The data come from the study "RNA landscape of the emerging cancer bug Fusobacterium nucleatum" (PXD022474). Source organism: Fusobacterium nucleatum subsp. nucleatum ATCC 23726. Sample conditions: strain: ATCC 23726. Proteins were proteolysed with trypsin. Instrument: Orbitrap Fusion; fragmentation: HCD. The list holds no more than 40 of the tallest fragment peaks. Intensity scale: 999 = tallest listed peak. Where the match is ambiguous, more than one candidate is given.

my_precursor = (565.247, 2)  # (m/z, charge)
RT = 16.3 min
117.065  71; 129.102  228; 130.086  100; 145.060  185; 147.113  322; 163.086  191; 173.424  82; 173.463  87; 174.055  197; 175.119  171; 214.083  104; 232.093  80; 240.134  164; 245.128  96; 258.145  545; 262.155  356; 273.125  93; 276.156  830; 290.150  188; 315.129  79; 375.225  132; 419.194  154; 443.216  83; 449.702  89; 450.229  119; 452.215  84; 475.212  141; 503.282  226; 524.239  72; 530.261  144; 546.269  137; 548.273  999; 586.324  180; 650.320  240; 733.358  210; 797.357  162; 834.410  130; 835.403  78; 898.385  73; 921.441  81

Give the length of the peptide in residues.
11 amino acid residues.

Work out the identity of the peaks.
a2 = 117.065, y1-H2O = 129.102, y1-NH3 = 130.086, b2 = 145.060, y1 = 147.113, b3-H2O = 214.083, b3 = 232.093, y2-H2O = 258.145, y2 = 276.156, b4-H2O = 315.129, y8^2 = 449.702, y5 = 503.282, y6-CH4SO = 586.324, y6 = 650.320, y7-CH4SO = 733.358, y7 = 797.357, y8 = 898.385

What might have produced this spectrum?
SGSTM(+15.99)M(+15.99)GGLEK
Confidence in the match: 99%